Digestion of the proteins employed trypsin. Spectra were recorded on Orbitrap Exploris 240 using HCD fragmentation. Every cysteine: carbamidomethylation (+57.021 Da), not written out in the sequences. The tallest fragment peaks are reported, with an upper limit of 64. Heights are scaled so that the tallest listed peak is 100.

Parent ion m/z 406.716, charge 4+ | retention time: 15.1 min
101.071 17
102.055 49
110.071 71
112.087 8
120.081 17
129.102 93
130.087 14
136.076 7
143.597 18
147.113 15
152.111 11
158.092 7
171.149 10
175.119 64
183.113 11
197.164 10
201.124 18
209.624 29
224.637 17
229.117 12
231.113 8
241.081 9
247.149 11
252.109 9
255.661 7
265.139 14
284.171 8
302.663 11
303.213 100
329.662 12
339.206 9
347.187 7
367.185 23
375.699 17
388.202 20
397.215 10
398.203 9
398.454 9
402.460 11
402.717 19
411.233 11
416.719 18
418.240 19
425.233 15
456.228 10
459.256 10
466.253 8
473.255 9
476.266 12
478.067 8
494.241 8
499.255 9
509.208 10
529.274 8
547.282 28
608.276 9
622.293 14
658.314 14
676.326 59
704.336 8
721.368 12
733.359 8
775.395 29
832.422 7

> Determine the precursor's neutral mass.
1622.835 Da, which is the difference m/z − 1.00728 multiplied by 4.

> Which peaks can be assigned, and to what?
175.119 (y1 +R) | 303.213 (y2 +K) | 152.111 (y2^2+) | 418.240 (y3 +D) | 209.624 (y3^2+) | 547.282 (y4 +E) | 676.326 (y5 +E) | 775.395 (y6 +V) | 388.202 (y6^2+) | 499.255 (y12^3+) | 247.149 (b4^2+) | 375.699 (b6^2+ +QE) | 425.233 (b7^2+ +V) | 158.092 (y1-NH3) | 143.597 (y2-NH3^2+) | 529.274 (y4-H2O) | 265.139 (y4-H2O^2+) | 658.314 (y5-H2O) | 329.662 (y5-H2O^2+) | 339.206 (b3-NH3) | 476.266 (b4-NH3) | 302.663 (b5-NH3^2+) | 733.359 (b6-NH3) | 367.185 (b6-NH3^2+) | 416.719 (b7-NH3^2+) | 466.253 (b8-NH3^2+) | 402.460 (precursor-NH3^4+) | 201.124 (int EV-CO) | 229.117 (int EV) | 252.109 (int NH) | 509.208 (int NHQE) | 101.071 (imm Q) | 102.055 (imm E) | 110.071 (imm H) | 112.087 (imm R-NH3)

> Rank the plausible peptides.
KLNHQEVVEEDKR (firm)

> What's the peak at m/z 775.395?
m/z 775.395 corresponds to y6, i.e. the last 6 residues (VEEDKR), charge 1+.